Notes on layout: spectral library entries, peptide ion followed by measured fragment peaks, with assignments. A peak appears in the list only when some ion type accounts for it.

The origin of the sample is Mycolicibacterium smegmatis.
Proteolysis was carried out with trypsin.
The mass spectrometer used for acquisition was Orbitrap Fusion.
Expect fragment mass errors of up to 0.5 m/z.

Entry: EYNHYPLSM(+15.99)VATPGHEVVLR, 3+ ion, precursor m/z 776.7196
    mz:136.0 i:99 id:imm(Y)
    mz:157.2 i:60 id:y1-H2O
    mz:175.1 i:237 id:y1
    mz:288.2 i:158 id:y2
    mz:354.1 i:72 id:b5 2+
    mz:387.4 i:111 id:y3
    mz:453.7 i:539 id:y8 2+
    mz:486.4 i:129 id:y4
    mz:516.3 i:272 id:a4
    mz:544.3 i:183 id:b4
    mz:576.5 i:166 id:b9 2+
    mz:589.7 i:127 id:y11 2+ or y16-H2O 3+
    mz:615.4 i:202 id:y5
    mz:689.3 i:175 id:b5-H2O
    mz:707.3 i:364 id:b5
    mz:809.5 i:154 id:y7
    mz:811.7 i:121 id:y15 2+
    mz:893.0 i:205 id:y16 2+
    mz:906.6 i:999 id:y8
    mz:907.6 i:650 id:y8 13C
    mz:917.4 i:74 id:b7
    mz:987.5 i:125 id:b8-NH3
    mz:1007.7 i:406 id:y9
    mz:1008.6 i:135 id:y9 13C
    mz:1078.7 i:303 id:y10
    mz:1079.7 i:171 id:y10 13C
    mz:1133.4 i:69 id:b9-H2O
    mz:1151.5 i:101 id:b9
How sure: 0.99

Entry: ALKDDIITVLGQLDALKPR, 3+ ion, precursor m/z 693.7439
    mz:175.1 i:111 id:y1
    mz:185.2 i:107 id:b2
    mz:272.2 i:512 id:y2
    mz:292.8 i:92 id:y5 2+
    mz:296.2 i:101 id:b3-NH3
    mz:350.4 i:94 id:y6 2+
    mz:400.3 i:315 id:y3
    mz:406.8 i:172 id:y7 2+
    mz:436.0 i:176 id:b8 2+
    mz:499.4 i:156 id:y9 2+
    mz:513.4 i:275 id:y4
    mz:543.3 i:160 id:b5
    mz:556.0 i:270 id:y10 2+
    mz:584.4 i:716 id:y5
    mz:585.4 i:346 id:y5 13C
    mz:632.7 i:167 id:y17 3+
    mz:639.4 i:85 id:b6-NH3
    mz:656.3 i:391 id:b6 or y12 2+
    mz:699.5 i:727 id:y6
    mz:700.5 i:235 id:y6 13C
    mz:712.8 i:96 id:y13 2+
    mz:739.5 i:99 id:b14-H2O 2+
    mz:769.5 i:216 id:b7
    mz:770.4 i:68 id:b7 13C
    mz:812.5 i:449 id:y7
    mz:813.5 i:210 id:y7 13C
    mz:852.5 i:318 id:b8-H2O
    mz:870.6 i:262 id:b8
    mz:871.5 i:88 id:b8 13C
    mz:884.3 i:123 id:y16 2+
    mz:923.5 i:78 id:y8-NH3
    mz:940.5 i:266 id:y8
    mz:941.6 i:169 id:y8 13C
    mz:969.6 i:232 id:b9
    mz:970.6 i:122 id:b9 13C
    mz:980.6 i:203 id:y9-NH3
    mz:981.5 i:133 id:y9-NH3 13C
    mz:997.6 i:999 id:y9
    mz:998.6 i:735 id:y9 13C
    mz:1082.6 i:33 id:b10
    mz:1110.7 i:475 id:y10
    mz:1111.7 i:252 id:y10 13C
    mz:1209.7 i:87 id:y11
    mz:1210.7 i:59 id:y11 13C
    mz:1310.8 i:126 id:y12
    mz:1311.8 i:95 id:y12 13C
How sure: 0.99

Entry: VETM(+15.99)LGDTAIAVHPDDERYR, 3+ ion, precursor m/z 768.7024
    mz:157.1 i:103 id:y1-H2O
    mz:175.2 i:198 id:y1
    mz:201.1 i:588 id:a2
    mz:229.1 i:276 id:b2
    mz:312.3 i:156 id:b3-H2O or y4 2+
    mz:330.2 i:198 id:b3
    mz:338.3 i:64 id:y2
    mz:459.3 i:74 id:b4-H2O
    mz:544.5 i:184 id:y8 2+
    mz:623.4 i:206 id:y4
    mz:629.6 i:192 id:y10 2+
    mz:685.9 i:153 id:y11 2+
    mz:721.6 i:155 id:y12 2+
    mz:738.5 i:117 id:y5
    mz:772.2 i:582 id:y13 2+
    mz:829.8 i:253 id:y14 2+
    mz:858.1 i:999 id:y15 2+
    mz:914.8 i:803 id:y16 2+
    mz:950.4 i:140 id:y7
    mz:1038.8 i:111 id:y18 2+
How sure: 0.99

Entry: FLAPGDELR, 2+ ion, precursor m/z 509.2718
    mz:157.2 i:268 id:y1-H2O
    mz:175.1 i:865 id:y1
    mz:233.2 i:999 id:a2
    mz:261.1 i:581 id:b2
    mz:288.2 i:216 id:y2
    mz:417.3 i:284 id:y3
    mz:589.3 i:251 id:y5
    mz:686.3 i:861 id:y6
    mz:687.4 i:163 id:y6 13C
    mz:757.5 i:557 id:y7
How sure: 0.99

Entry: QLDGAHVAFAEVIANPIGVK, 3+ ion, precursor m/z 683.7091
    mz:120.2 i:188 id:imm(F)
    mz:129.1 i:361 id:y1-H2O
    mz:147.1 i:217 id:y1
    mz:214.2 i:328 id:a2
    mz:225.1 i:128 id:b2-NH3
    mz:229.1 i:136 id:y2-NH3
    mz:513.4 i:792 id:y5
    mz:514.4 i:255 id:y5 13C
    mz:561.5 i:426 id:b11-H2O 2+
    mz:570.3 i:139 id:b11 2+
    mz:604.4 i:213 id:b6-H2O
    mz:622.3 i:117 id:b6
    mz:627.4 i:306 id:y6
    mz:628.4 i:135 id:y6 13C
    mz:698.4 i:999 id:y7
    mz:699.4 i:372 id:y7 13C
    mz:704.3 i:379 id:b7-NH3
    mz:705.3 i:131 id:b7-NH3 13C
    mz:775.4 i:316 id:b8-NH3
    mz:776.5 i:171 id:b8-NH3 13C
    mz:782.9 i:325 id:y15 2+
    mz:792.4 i:113 id:b8
    mz:811.5 i:700 id:y8
    mz:812.5 i:337 id:y8 13C
    mz:910.5 i:226 id:y9
    mz:911.6 i:153 id:y9 13C
    mz:922.5 i:303 id:b9-NH3
    mz:923.4 i:162 id:b9-NH3 13C
    mz:1010.5 i:122 id:b10
    mz:1039.6 i:195 id:y10
    mz:1110.7 i:117 id:y11
    mz:1139.6 i:194 id:b11
    mz:1238.6 i:116 id:b12
    mz:1239.5 i:106 id:b12 13C
How sure: 0.99